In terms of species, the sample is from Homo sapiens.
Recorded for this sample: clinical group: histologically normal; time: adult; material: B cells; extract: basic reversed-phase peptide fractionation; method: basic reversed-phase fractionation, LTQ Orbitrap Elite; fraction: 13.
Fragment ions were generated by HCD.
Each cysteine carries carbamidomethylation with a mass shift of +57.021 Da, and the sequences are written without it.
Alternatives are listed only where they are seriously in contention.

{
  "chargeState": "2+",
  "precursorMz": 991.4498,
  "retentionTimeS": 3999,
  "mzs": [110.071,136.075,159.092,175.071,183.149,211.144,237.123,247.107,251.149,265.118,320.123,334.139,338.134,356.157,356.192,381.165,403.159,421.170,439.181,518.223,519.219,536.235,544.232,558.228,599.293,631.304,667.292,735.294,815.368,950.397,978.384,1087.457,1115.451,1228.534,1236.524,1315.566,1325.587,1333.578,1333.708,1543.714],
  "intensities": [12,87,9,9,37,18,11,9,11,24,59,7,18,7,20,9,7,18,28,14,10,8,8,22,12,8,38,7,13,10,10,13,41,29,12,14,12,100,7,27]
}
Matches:
1. SSYTPLPGSNYSEGWHIS, 99%
Modifications: none
Error: -0.2 ppm
Explained intensity: 79%
Protein match: HLA class II histocompatibility antigen, DM beta chain (HLA-DMB, P28068)
Fragment ions:
y3: 356.192
y5: 599.293
y7: 815.368
y11: 1236.524
y12: 1333.578
y12++: 667.292
y14: 1543.714
b2: 175.071
b3: 338.134
b4: 439.181
b5: 536.235
y12-H2O: 1315.566
b3-H2O: 320.123
b4-H2O: 421.170
b5-H2O: 518.223
b6-H2O: 631.304
int. PL-CO: 183.149
int. PL: 211.144
int. YT-CO: 237.123
int. YT-H2O: 247.107
int. HI: 251.149
int. YT: 265.118
int. PGSN: 356.157
int. GWH: 381.165
int. PGSNY: 519.219
immonium H: 110.071
immonium Y: 136.075
immonium W: 159.092